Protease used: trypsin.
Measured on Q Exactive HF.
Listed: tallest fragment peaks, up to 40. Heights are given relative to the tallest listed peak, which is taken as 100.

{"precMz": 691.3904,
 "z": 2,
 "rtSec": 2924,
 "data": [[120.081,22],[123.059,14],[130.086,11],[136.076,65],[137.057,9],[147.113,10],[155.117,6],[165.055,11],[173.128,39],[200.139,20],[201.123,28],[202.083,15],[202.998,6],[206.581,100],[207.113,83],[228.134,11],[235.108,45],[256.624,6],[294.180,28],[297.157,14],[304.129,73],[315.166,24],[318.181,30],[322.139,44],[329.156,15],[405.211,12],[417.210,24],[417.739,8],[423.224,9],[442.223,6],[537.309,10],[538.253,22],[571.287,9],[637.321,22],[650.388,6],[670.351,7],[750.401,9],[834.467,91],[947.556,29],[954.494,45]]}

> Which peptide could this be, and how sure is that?
AYSILPSLGSFVK
Match probability: 0.98
Alternatives: none close

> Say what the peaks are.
[(120.081, "imm. F"), (130.086, "y1-NH3"), (136.076, "imm. Y"), (147.113, "y1"), (207.113, "a2"), (235.108, "b2"), (304.129, "b3-H2O"), (322.139, "b3"), (405.211, "LGSF internal"), (417.210, "b4-H2O"), (417.739, "y8 2+"), (650.388, "y6"), (834.467, "y8"), (947.556, "y9")]
Probably co-isolated: ISNLGFLVDEFK [z=2] - b2 201.123, y2 294.180, b3 315.166, y3 423.224, y4 538.253, y5 637.321, y6 750.401, y8 954.494